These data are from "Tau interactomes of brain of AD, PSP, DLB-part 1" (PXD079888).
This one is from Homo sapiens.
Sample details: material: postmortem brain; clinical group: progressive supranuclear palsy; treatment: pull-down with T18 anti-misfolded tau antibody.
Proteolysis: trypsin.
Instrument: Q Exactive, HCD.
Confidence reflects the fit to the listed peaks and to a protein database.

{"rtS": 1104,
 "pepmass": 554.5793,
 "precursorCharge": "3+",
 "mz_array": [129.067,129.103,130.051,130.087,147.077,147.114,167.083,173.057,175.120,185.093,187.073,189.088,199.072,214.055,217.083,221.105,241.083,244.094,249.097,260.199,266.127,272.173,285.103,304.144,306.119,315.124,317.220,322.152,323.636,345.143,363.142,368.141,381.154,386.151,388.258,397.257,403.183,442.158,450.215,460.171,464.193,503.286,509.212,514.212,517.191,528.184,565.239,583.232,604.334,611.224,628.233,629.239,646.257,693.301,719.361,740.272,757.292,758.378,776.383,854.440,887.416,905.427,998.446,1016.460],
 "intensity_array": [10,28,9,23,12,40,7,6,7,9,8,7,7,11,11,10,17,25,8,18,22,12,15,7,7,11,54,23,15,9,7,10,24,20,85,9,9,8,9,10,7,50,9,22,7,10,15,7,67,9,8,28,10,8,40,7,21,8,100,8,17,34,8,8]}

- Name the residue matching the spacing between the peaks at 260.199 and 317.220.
  Observed difference: 57.021. Matching residue: glycine (G). Residue mass: 57.021.

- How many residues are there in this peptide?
  15 residues in total.

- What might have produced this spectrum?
  TM[+15.9949]HQDQEGDTDAGLK (98%)

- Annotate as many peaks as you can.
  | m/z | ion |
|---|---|
| 776.383 | y8 |
| 388.258 | y4 |
| 604.334 | y6 |
| 317.220 | y3 |
| 503.286 | y5 |
| 147.114 | y1 |
| 719.361 | y7 |
| 905.427 | y9 |
| 129.103 | y1-H2O |
| 629.239 | b5 |
| 244.094 | internal QD |
| 381.154 | internal HQD |
| 130.087 | y1-NH3 |
| 322.152 | b3-CH4SO |
| 266.127 | internal HQ |
| 514.212 | b4 |
| 757.292 | b6 |
| 386.151 | b3 |
| 260.199 | y2 |
| 887.416 | y9-H2O |
| 565.239 | b5-CH4SO |
| 285.103 | internal M[+15.9949]H |
| 217.083 | internal DT |
| 315.124 | b5++ |
| 129.067 | internal AG |
| 368.141 | b3-H2O |
| 185.093 | b2-CH4SO |
| 611.224 | b5-H2O |
| 345.143 | internal TDAG |
| 450.215 | b4-CH4SO |
| 509.212 | internal HQDQ |
| 249.097 | b4-NH3++ |
| 1016.460 | y10-NH3 |
| 693.301 | b6-CH4SO |
| 187.073 | internal EG |
| 758.378 | y8-H2O |
| 189.088 | internal DT-CO |
| 740.272 | b6-NH3 |
| 199.072 | internal DT-H2O |
| 306.119 | b5-H2O++ |
| 173.057 | internal GD |

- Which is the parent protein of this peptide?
  Microtubule-associated protein tau (MAPT, P10636), residues 30 to 44.

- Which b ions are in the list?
  b3, b4, b5 and b6.

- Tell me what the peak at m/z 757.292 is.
  The ion b6 gives the peak at m/z 757.292; it corresponds to the first 6 residues (TMHQDQ), charge 1+.